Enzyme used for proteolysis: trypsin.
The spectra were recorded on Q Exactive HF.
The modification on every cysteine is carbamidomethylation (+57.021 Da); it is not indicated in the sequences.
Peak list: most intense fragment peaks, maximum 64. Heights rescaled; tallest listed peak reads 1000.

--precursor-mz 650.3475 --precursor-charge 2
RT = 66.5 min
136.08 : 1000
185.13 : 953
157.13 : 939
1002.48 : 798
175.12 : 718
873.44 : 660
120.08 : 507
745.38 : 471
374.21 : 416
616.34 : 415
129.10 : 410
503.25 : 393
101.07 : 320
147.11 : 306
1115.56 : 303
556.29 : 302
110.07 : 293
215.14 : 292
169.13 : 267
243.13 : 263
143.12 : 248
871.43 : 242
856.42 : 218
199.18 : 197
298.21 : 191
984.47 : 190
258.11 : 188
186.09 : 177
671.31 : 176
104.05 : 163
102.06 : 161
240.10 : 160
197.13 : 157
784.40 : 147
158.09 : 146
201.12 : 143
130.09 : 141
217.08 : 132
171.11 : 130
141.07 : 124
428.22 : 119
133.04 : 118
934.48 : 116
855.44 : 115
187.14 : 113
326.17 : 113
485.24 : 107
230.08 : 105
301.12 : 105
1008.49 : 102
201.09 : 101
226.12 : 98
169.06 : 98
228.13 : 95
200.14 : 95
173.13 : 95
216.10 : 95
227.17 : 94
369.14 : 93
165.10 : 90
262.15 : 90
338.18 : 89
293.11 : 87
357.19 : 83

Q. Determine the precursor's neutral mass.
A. Neutral mass = 2 × (m/z − 1.00728) = 1298.680 Da.

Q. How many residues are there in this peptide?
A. The peptide is 11 residues long.

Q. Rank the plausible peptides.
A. ALIEQELEAQR
Conf.: 99%
Next best: none in contention

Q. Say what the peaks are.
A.
101.07  Imm-Q
102.06  Imm-E
157.13  a2
158.09  y1-NH3
175.12  y1
185.13  b2
199.18  LI-CO internal
201.09  EA internal
215.14  IE-CO internal
227.17  LI internal
240.10  EQ-H2O internal
243.13  IE internal
258.11  EQ internal
298.21  b3
357.19  y3-NH3
374.21  y3
428.22  y7-H2O^2+
485.24  y4-H2O
503.25  y4
616.34  y5
745.38  y6
855.44  y7-H2O
856.42  y7-NH3
873.44  y7
984.47  y8-H2O
1002.48  y8
1115.56  y9

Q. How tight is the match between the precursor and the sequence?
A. Against the calculated m/z of 650.3488, the error is -2.0 ppm.

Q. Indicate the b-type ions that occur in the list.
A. b2 and b3.